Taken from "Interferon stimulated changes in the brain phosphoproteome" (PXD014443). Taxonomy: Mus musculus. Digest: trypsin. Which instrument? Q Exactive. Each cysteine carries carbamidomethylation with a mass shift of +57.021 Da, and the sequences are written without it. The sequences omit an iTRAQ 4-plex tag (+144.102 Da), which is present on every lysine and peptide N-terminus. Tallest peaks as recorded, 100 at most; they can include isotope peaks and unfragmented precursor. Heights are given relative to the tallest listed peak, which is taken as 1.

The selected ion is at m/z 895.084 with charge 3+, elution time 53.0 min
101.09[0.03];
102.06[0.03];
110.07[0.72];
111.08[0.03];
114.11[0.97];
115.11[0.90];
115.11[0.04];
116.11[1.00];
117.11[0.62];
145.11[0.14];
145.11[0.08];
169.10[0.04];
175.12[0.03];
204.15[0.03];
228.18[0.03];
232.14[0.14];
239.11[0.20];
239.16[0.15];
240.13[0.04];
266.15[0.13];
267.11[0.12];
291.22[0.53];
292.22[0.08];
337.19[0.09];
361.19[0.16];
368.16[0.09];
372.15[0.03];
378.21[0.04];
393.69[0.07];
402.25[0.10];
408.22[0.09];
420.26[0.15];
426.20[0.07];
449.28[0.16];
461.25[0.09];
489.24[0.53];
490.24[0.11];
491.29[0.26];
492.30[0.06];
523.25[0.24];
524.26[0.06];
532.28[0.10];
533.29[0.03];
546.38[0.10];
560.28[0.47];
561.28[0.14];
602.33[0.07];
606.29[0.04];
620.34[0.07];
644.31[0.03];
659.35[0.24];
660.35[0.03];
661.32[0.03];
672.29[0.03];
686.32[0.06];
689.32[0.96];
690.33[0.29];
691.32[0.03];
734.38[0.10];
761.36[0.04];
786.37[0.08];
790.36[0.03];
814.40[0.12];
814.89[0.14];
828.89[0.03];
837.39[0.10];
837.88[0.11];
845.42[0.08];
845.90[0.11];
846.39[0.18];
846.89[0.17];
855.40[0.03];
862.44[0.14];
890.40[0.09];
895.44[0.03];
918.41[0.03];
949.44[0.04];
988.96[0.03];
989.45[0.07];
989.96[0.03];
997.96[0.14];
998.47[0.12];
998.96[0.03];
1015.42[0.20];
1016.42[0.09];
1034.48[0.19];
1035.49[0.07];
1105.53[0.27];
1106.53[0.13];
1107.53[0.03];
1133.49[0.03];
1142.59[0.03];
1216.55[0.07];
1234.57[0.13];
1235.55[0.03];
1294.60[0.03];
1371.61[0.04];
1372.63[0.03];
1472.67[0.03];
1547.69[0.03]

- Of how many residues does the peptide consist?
  23 residues in total.

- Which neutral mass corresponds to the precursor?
  In daltons, 2682.230, from (m/z − 1.00728) × 3.

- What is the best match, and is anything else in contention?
  1. SEQAEPPAAADTHEAGDQNEAEK - 99%

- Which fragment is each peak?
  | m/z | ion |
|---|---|
| 102.06 | immonium E |
| 110.07 | immonium H |
| 111.08 | immonium H iso1 |
| 114.11 | reporter |
| 115.11 | reporter |
| 115.11 | reporter |
| 116.11 | reporter |
| 117.11 | reporter |
| 145.11 | whole tag |
| 169.10 | int PA |
| 204.15 | a1 |
| 232.14 | b1 |
| 239.11 | int TH |
| 240.13 | int PAA |
| 266.15 | int PPA |
| 267.11 | int HE |
| 291.22 | y1 |
| 292.22 | y1 iso1 |
| 337.19 | int PPAA |
| 361.19 | b2 |
| 368.16 | int THE |
| 372.15 | int QNE |
| 402.25 | y2-18 |
| 408.22 | int PPAAA |
| 420.26 | y2 |
| 426.20 | int QAEP |
| 461.25 | a3 |
| 489.24 | b3 |
| 490.24 | b3 iso1 |
| 491.29 | y3 |
| 492.30 | y3 iso1 |
| 523.25 | int PPAAAD |
| 524.26 | int PPAAAD iso1 |
| 532.28 | a4 |
| 533.29 | a4 iso1 |
| 560.28 | b4 |
| 561.28 | b4 iso1 |
| 602.33 | y4-18 |
| 620.34 | y4 |
| 672.29 | b5-17 |
| 686.32 | y11(2+) |
| 689.32 | b5 |
| 690.33 | b5 iso1 |
| 691.32 | b5 iso2 |
| 734.38 | y5 |
| 786.37 | b6 |
| 845.42 | y6-17 |
| 862.44 | y6 |
| 949.44 | y17(2+) |
| 988.96 | y18-18(2+) |
| 989.45 | y18-17(2+) |
| 989.96 | y18-17(2+) iso1 |
| 997.96 | y18(2+) |
| 998.47 | y18(2+) iso1 |
| 1034.48 | y8 |
| 1035.49 | y8 iso1 |
| 1105.53 | y9 |
| 1106.53 | y9 iso1 |
| 1107.53 | y9 iso2 |
| 1216.55 | y10-18 |
| 1234.57 | y10 |
| 1294.60 | b12-18 |
| 1371.61 | y11 |
| 1372.63 | y11 iso1 |
| 1472.67 | y12 |

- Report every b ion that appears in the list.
  b1, b2, b3, b4, b5 and b6.

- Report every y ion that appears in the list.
  y1, y2, y3, y4, y5, y6, y8, y9, y10, y11, y12, y17 and y18.

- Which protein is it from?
  Na(+)/H(+) exchange regulatory cofactor NHE-RF1 (Nherf1, P70441), residues 117 to 139 (shared; other genes: 1).